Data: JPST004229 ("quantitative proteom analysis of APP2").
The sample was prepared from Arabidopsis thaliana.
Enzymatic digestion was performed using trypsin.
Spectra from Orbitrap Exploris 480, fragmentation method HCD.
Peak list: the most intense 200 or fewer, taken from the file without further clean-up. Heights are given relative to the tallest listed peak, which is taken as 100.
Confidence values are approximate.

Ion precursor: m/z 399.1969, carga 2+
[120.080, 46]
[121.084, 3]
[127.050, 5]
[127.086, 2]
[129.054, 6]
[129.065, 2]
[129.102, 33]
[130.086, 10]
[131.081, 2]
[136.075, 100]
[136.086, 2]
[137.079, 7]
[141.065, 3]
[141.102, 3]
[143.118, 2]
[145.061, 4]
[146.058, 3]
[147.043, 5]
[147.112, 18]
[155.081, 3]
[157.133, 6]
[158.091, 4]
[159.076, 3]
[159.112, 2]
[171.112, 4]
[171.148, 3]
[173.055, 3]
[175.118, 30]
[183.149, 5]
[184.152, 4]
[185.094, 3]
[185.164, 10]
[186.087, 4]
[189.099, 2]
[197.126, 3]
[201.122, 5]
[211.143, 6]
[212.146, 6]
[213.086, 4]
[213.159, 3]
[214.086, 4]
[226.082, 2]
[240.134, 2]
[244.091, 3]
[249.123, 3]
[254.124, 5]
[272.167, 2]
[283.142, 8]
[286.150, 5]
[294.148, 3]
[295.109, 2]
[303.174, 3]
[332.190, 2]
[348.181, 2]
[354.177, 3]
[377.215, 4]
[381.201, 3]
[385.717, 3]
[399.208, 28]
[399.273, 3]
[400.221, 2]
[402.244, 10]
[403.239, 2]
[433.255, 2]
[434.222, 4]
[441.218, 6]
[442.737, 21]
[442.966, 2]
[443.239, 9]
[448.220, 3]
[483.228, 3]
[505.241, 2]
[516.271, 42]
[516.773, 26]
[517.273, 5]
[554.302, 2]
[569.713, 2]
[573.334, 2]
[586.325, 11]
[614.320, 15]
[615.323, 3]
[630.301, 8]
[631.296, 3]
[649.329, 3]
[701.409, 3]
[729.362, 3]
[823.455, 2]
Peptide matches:
1) GDAIFM[+15.9949]K, 0.99
Explained intensity: 21%
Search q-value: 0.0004
Measured neutral mass: 796.379 Da
Residues the ladder does not order: G1-D2
Peak labels:
- 120.08: Imm-F
- 121.08: Imm-F+i
- 129.10: y1-H2O
- 130.09: y1-NH3
- 145.06: a2
- 147.11: y1
- 173.06: b2
- 226.08: b3-H2O
- 244.09: b3
- 294.15: y2
- 377.22: y3-CH4SO
- 441.22: y3
- 554.30: y4